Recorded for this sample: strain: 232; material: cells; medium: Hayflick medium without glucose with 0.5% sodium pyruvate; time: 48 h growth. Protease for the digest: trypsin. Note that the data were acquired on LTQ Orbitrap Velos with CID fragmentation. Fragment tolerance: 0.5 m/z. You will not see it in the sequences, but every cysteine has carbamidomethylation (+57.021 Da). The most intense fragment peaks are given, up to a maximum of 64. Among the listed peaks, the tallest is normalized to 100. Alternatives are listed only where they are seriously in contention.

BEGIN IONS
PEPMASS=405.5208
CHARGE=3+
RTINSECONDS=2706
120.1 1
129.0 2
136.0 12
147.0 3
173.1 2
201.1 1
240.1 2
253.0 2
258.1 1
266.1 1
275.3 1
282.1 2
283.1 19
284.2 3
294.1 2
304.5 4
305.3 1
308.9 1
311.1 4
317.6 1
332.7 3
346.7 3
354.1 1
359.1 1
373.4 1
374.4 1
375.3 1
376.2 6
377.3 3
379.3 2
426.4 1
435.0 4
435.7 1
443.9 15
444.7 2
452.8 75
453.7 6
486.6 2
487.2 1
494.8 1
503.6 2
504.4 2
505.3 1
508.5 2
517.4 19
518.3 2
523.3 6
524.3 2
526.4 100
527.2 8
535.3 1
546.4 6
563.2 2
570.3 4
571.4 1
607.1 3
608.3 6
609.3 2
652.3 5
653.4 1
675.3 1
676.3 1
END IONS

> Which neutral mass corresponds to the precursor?
In daltons, 1213.541, from (m/z − 1.00728) × 3.

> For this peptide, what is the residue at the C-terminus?
Lysine [K].

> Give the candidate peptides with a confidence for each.
YFDHEFTQK [99%]

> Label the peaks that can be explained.
y8++ (526.4), y7++ (452.8), a2 (283.1), y8-H2O++ (517.4), y7-H2O++ (443.9), imm. Y (136.0), y3 (376.2), y4 (523.3), y5 (652.3), b2 (311.1), b5++ (346.7), b4 (563.2), y4 isotope (524.3), y5 isotope (653.4)